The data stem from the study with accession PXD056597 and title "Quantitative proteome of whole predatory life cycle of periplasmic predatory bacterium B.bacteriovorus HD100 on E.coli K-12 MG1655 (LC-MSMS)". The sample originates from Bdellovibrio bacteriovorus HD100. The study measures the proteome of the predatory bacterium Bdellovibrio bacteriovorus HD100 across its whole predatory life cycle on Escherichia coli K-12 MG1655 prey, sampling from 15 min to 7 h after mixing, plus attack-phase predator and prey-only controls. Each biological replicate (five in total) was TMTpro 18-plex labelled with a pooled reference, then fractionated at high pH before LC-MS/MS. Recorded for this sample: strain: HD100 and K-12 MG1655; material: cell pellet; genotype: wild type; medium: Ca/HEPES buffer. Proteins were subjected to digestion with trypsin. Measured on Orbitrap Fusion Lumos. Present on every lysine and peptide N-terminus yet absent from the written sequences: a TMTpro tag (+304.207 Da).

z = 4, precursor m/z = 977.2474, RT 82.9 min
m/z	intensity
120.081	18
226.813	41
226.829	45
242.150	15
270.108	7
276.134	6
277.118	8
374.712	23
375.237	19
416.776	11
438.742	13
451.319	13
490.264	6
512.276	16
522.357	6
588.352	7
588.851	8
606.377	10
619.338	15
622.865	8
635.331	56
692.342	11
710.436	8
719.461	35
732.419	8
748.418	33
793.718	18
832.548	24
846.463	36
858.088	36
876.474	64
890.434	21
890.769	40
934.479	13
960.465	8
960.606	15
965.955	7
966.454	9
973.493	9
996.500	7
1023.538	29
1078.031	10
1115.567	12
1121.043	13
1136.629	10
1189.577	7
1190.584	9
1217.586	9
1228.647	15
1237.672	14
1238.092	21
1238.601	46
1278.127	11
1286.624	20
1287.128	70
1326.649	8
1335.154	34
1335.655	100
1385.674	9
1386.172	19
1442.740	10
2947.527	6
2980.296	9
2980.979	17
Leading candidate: NSEIQFLTPPPHSYYEMIPERVPGVTEDISR
Assignment confidence: highly likely
PTMs: only the fixed ones
Calculated mass: 3904.9630 Da
Mass error: -0.6 ppm
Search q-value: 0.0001
Taxon: Bdellovibrio bacteriovorus
Observed mass: 3904.960 Da
Peak assignments: 1335.655 y(23)^2 M+1, 876.474 b(5), 635.331 b(3), 1238.601 y(21)^2 M+1, 890.769 y(23)^3 M+1, 858.088 y(22)^3, 1335.154 y(23)^2, 748.418 b(4), 1023.538 b(6), 890.434 y(23)^3, 1238.092 y(21)^2, 1286.624 y(22)^2, 1386.172 y(24)^2 M+1, 375.237 y(3), 120.081 immonium F, 1228.647 y(11), 1237.672 b(8), 1121.043 y(19)^2, 1278.127 y(22)-17^2, 1136.629 b(7), 1385.674 y(24)^2, 973.493 y(9), 1326.649 y(23)-17^2, 1189.577 y(20)^2, 490.264 y(4)